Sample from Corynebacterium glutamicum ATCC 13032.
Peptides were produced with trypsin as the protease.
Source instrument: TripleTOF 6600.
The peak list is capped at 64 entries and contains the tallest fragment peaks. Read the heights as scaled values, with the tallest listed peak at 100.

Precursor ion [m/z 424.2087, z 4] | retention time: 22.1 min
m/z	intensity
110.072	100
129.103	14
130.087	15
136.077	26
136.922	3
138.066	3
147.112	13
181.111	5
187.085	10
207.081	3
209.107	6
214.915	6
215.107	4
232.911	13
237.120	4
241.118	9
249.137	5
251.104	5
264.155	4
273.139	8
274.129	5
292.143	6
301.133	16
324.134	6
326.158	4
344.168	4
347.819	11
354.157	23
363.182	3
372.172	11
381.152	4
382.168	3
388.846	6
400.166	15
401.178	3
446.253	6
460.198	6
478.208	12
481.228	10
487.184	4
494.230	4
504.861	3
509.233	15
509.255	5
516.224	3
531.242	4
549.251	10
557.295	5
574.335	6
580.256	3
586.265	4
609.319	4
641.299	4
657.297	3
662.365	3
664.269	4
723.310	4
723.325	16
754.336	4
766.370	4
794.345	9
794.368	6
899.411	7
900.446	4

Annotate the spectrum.
147.112: y1 +K; 609.319: y5; 900.446: y8 +PGH; 301.133: b2 +HY; 372.172: b3 +A; 509.233: b4 +H; 723.325: b6 +VD; 794.368: b7 +A; 129.103: y1-H2O; 130.087: y1-NH3; 354.157: b3-H2O; 273.139: a2; 344.168: a3; 766.370: a7; 181.111: AH-CO internal; 209.107: AH internal; 292.143: PGH internal; 324.134: HAD internal; 363.182: APGH internal; 381.152: GHAD internal; 478.208: PGHAD internal; 110.072: imm. H; 136.077: imm. Y

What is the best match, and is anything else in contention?
HYAHVDAPGHADYIK, probability 99%

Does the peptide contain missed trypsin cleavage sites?
The peptide contains none.

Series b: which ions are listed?
b2, b3, b4, b6 and b7.